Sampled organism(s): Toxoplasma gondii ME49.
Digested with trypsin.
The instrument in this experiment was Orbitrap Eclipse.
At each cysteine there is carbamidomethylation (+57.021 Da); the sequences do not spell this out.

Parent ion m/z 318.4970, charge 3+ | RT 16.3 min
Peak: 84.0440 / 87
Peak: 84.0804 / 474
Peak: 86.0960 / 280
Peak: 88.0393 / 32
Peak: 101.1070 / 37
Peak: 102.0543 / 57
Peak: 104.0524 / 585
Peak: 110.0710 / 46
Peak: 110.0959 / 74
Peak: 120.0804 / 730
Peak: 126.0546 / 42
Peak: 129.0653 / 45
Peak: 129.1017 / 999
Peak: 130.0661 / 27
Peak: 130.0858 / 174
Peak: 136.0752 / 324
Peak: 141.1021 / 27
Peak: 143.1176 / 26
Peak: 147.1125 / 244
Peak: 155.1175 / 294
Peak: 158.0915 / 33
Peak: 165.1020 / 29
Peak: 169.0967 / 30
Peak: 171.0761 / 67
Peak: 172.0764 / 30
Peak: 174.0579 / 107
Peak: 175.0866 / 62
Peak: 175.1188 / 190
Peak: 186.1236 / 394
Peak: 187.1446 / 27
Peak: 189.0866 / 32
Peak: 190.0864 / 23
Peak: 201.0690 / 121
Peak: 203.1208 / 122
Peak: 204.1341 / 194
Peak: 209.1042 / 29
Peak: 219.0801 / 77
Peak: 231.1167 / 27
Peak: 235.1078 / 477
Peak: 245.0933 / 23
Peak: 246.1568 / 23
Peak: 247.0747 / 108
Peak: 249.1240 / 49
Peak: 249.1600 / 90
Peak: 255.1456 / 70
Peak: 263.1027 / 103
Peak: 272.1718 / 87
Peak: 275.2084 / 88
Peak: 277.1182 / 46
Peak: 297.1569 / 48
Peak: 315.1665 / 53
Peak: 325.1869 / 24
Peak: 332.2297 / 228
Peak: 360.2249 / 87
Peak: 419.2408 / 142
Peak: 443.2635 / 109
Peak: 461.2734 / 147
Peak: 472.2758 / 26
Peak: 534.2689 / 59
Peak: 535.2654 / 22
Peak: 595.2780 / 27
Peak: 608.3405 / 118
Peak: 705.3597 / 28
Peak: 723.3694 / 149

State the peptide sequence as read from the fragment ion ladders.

The precursor is at m/z 318.4970, its charge is 3+, and its neutral mass is 952.469 Da.

From a start of water plus a proton (19.018), the y ions read from the C-terminal end:
y1 147.1125: +128.0947 = K
y2 275.2084: +128.0959 = K
y3 332.2297: +57.0213 = G
y4 461.2734: +129.0437 = E
y5 608.3405: +147.0671 = F
y6 723.3694: +115.0289 = D
From the last y ion to the whole peptide (MH+): 230.11 = a gap, perhaps E + T, or M + V

These steps get as far as <gap 230.11>DFEGKK, leaving the gaps open.

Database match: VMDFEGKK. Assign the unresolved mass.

The gap of 230.11 is VM, calculated 230.109.
Its calculated mass is 952.469 Da, and the precursor gives 952.469.

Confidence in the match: 99%
Matched peaks:
mz,ion
84.0440,Imm-E-H2O
84.0804,Imm-K-NH3
88.0393,Imm-D
101.1070,Imm-K
102.0543,Imm-E
104.0524,Imm-M
120.0804,Imm-F
129.1017,y1-H2O
130.0858,y1-NH3
147.1125,y1
203.1208,a2
231.1167,b2
275.2084,y2
297.1569,EGK-H2O internal
315.1665,EGK internal
332.2297,y3
443.2635,y4-H2O
461.2734,y4
608.3405,y5
705.3597,y6-H2O
723.3694,y6